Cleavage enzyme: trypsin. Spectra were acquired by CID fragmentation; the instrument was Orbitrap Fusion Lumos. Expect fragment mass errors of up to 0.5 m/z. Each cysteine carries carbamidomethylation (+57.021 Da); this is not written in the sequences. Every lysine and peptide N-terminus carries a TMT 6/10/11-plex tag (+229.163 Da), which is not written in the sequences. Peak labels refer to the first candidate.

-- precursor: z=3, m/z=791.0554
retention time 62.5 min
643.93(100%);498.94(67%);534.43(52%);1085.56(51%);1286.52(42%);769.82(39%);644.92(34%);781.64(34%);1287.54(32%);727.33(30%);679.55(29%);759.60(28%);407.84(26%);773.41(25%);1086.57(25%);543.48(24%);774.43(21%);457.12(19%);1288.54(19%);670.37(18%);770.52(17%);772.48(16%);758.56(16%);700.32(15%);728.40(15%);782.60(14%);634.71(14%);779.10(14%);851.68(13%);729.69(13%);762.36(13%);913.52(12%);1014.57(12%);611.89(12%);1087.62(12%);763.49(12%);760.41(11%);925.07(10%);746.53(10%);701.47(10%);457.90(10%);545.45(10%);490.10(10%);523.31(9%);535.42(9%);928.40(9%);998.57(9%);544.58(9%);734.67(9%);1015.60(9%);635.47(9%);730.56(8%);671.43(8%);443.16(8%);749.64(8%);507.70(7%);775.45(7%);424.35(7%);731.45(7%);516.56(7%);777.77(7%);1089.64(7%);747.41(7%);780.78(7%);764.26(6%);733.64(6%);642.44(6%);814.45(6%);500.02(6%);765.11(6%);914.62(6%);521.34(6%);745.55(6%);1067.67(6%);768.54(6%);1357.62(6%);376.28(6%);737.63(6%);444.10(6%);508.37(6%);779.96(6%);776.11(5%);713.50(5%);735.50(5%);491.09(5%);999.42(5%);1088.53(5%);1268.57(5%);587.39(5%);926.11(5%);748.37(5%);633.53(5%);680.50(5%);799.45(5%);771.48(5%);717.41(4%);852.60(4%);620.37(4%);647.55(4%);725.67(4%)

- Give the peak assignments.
  * 376.28 = y1 +K
* 523.31 = y2 +M[Oxidation]
* 670.37 = y3 +M[Oxidation]
* 799.45 = y4 +E
* 928.40 = y5 +E
* 1286.52 = y8 +PTC
* 643.93 = y8++
* 1357.62 = y9 +A
* 679.55 = y9++
* 729.69 = y10++ +T
* 424.35 = b2 +GH
* 587.39 = b3 +Y
* 700.32 = b4 +L
* 814.45 = b5 +N
* 407.84 = b5++
* 913.52 = b6 +V
* 1014.57 = b7 +T
* 1085.56 = b8 +A
* 543.48 = b8++
* 642.44 = b10++ +PT
* 851.68 = b13++ +CEE
* 925.07 = b14++ +M[Oxidation]
* 998.57 = b15++ +M[Oxidation]
* 534.43 = b8-H2O++
* 671.43 = y3 isotope
* 914.62 = b6 isotope
* 1015.60 = b7 isotope
* 1086.57 = b8 isotope
* 1287.54 = y8 isotope

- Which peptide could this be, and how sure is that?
  1. GHYLNVTAPTCEEM[Oxidation]M[Oxidation]K - 99%

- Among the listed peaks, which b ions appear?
  b2, b3, b4, b5, b6, b7, b8, b10, b13, b14 and b15.

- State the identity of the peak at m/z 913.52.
  mz=913.52; ion=b6; description=the first 6 residues (GHYLNV), charge 1+

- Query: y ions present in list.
  y1, y2, y3, y4, y5, y8, y9 and y10.